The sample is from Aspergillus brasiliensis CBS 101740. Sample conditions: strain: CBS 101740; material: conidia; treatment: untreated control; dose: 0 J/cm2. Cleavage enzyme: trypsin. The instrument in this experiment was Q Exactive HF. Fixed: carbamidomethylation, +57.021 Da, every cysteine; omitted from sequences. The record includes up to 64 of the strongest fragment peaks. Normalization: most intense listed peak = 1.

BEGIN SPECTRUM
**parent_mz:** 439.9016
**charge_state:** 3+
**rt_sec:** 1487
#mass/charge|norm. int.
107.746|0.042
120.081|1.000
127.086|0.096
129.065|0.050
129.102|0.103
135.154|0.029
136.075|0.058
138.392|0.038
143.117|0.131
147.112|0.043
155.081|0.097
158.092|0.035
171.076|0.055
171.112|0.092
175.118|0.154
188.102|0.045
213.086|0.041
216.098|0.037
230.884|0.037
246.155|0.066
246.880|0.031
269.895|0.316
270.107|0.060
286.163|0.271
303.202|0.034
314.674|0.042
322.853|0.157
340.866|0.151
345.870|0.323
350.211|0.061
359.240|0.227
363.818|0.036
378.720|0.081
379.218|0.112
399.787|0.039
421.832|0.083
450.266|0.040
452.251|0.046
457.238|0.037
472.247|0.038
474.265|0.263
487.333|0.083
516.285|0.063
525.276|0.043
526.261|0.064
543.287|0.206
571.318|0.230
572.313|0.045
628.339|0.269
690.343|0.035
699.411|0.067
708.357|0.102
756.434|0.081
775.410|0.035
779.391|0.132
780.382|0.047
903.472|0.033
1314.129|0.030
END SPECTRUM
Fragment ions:
120.081 imm F
127.086 GP-CO internal
129.065 AG internal
155.081 GP internal
158.092 y1-NH3
175.118 y1
188.102 NT-CO internal
213.086 PD internal
216.098 NT internal
246.155 y2
270.107 GPD internal
286.163 y5^2
314.674 y6^2
359.240 y3
457.238 y4-NH3
472.247 b5
474.265 y4
525.276 b6-H2O
526.261 b6-NH3
543.287 b6
571.318 y5
628.339 y6
775.410 y7
903.472 y9
Match: KNTAGAFGPDLAR
ID confidence: 99%
Could also be: none close
Chemical formula: C57H92N18O18
Theoretical neutral mass: 1316.6837 Da
Precursor mass error: -0.6 ppm
Bond coverage: 9 of 12
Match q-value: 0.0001
Source protein: Sphingolipid long chain base-responsive protein PIL1 (ASPBRDRAFT_673367, A0A1L9UMG1)
Measured neutral mass: 1316.683 Da
Residues whose order the peaks leave open: K1-A4